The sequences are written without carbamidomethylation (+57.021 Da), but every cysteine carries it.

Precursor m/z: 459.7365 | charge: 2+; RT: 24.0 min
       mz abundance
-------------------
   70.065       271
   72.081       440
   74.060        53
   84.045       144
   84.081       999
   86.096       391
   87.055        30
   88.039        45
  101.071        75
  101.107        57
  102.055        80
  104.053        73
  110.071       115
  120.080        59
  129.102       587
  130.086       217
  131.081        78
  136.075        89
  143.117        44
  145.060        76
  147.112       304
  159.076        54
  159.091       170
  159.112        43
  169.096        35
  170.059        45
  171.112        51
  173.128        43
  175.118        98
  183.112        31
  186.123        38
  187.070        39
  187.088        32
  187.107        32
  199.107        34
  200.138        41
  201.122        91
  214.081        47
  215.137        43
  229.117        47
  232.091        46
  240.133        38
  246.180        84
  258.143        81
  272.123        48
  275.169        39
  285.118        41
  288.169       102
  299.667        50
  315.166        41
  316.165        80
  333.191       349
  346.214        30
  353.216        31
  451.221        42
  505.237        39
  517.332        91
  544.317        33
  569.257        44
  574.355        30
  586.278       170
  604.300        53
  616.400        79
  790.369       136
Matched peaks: 72.081 immonium V | 84.045 immonium E-H2O | 84.081 immonium K-NH3 | 88.039 immonium D | 101.107 a1 | 102.055 immonium E | 129.102 y1-H2O | 130.086 y1-NH3 | 147.112 y1 | 159.091 immonium W | 169.096 b2-NH3 | 186.123 b2 | 199.107 b4-NH3²⁺ | 272.123 internal VGD | 315.166 b3 | 316.165 y2-NH3 | 333.191 y2 | 451.221 parent-NH3²⁺ | 505.237 y4 | 569.257 b6-NH3 | 586.278 b6 | 604.300 y5 | 790.369 y7
Rank 1: KGEVGDWK
Estimated confidence: 99%
Monoisotopic mass: 917.4607 Da
Matched intensity: 59%
Neutral mass: 917.458 Da
Order taken from the database: G5-D6

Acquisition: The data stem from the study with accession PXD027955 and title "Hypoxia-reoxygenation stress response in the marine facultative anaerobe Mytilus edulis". This sample is of Mytilus edulis origin. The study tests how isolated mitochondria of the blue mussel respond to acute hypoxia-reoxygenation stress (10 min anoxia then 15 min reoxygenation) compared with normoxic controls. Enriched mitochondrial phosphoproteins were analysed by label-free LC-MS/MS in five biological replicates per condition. Proteolytic enzyme: trypsin. Instrument used: Q Exactive.